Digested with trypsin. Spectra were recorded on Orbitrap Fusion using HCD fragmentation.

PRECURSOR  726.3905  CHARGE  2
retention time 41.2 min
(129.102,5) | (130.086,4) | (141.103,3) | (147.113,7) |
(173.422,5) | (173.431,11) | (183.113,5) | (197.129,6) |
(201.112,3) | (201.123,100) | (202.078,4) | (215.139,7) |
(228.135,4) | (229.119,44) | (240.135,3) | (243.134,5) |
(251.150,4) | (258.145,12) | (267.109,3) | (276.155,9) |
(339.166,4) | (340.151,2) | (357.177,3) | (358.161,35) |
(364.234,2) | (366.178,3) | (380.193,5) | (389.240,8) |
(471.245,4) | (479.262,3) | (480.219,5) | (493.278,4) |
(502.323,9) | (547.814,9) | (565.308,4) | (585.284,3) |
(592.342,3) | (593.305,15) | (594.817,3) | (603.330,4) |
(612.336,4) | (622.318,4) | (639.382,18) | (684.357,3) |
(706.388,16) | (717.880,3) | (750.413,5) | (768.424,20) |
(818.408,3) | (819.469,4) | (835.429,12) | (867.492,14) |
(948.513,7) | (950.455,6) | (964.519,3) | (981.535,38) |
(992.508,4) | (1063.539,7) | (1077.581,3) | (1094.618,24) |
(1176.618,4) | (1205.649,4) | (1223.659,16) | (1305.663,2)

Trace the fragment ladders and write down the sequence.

The precursor is at m/z 726.3905, its charge is 2+, and its neutral mass is 1450.766 Da.

The y series is read from the C-terminus and starts from water plus a proton (19.018):
y1 147.113: +128.095 = K
y2 276.155: +129.042 = E
y3 389.240: +113.085 = L/I
y4 502.323: +113.083 = L/I
y5 639.382: +137.059 = H
y6 768.424: +129.042 = E
y7 867.492: +99.068 = V
y8 981.535: +114.043 = N
y9 1094.618: +113.083 = L/I
y10 1223.659: +129.041 = E
Subtracting the last y ion from MH+: 228.11 = possibly D + L/I, or E + V

b ions, from the N-terminus, starting at a proton (1.007):
b2 229.119: +228.112 = possibly D + L/I, or E + V, or M + P
b3 358.161: +129.042 = E
b4 471.245: +113.084 = L/I
b5 585.284: +114.039 = N
b6 684.357: +99.073 = V
b8 950.455: +266.098 = possibly E + H
b9 1063.539: +113.084 = L/I
b10 1176.618: +113.079 = L/I
b11 1305.663: +129.045 = E
End of the b ladder to MH+ - H2O: 128.10 = K

What the steps support is [228.112 Da]ELNVEHLLEK; they leave the rest open. Mass does not tell L from I, so L stands for either.

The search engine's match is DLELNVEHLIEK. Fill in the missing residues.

Gap 228.112 -> DL (228.111)
Total: 1450.767 Da calculated, 1450.766 Da from the precursor.

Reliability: 99%
Assigned peaks:
y1: 147.113
y2: 276.155
y3: 389.240
y4: 502.323
y5: 639.382
y6: 768.424
y7: 867.492
y8: 981.535
y9: 1094.618
y9²⁺: 547.814
y10: 1223.659
y10²⁺: 612.336
b2: 229.119
b3: 358.161
b4: 471.245
b5: 585.284
b6: 684.357
b8: 950.455
b9: 1063.539
b10: 1176.618
b11: 1305.663
y1-H2O: 129.102
y1-NH3: 130.086
y2-H2O: 258.145
y6-H2O: 750.413
y10-H2O: 1205.649
y10-H2O²⁺: 603.330
b3-H2O: 340.151
a2: 201.123
p-NH3²⁺: 717.880
int. LE-CO: 215.139
int. LN: 228.135
int. LE: 243.134
int. HL: 251.150
int. EH: 267.109
int. ELN-H2O: 339.166
int. ELN: 357.177
int. HLI: 364.234
int. VEH: 366.178
int. EHL: 380.193
int. VEHL: 479.262
int. NVEH: 480.219
int. EHLI: 493.278